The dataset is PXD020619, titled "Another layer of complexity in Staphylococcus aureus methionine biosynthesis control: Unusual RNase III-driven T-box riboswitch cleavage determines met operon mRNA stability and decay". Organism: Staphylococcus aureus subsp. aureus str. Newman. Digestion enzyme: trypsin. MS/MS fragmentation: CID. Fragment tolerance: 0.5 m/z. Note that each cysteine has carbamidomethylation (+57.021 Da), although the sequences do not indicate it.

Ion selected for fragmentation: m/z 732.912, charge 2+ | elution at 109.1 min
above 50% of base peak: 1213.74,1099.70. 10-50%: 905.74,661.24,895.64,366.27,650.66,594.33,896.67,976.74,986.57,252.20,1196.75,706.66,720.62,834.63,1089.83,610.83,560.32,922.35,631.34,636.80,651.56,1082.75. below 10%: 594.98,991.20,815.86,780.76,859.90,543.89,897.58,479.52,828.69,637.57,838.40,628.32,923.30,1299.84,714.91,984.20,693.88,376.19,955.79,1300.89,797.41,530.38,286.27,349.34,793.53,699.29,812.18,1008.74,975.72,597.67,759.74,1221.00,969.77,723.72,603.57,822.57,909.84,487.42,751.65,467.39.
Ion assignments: y2 252.20 | y3 366.27 | y4 479.52 | y6 706.66 | y7 834.63 | y8 905.74 | y9 976.74 | y10 1089.83 | y11++ 610.83 | b3 376.19 | b5 560.32 | b6 631.34 | b9 986.57 | b10 1099.70 | b11 1213.74 | y3-NH3 349.34 | b10-NH3 1082.75 | b11-NH3 1196.75
Top candidate: MLMLAAQNILNPK[Label:13C(6)15N(2)] - 99%
Modified residues: a heavy SILAC label on K13; Calculated mass: 1463.8084 Da; Share of listed intensity explained: 50%; Backbone bonds with an ion: 9 of 12; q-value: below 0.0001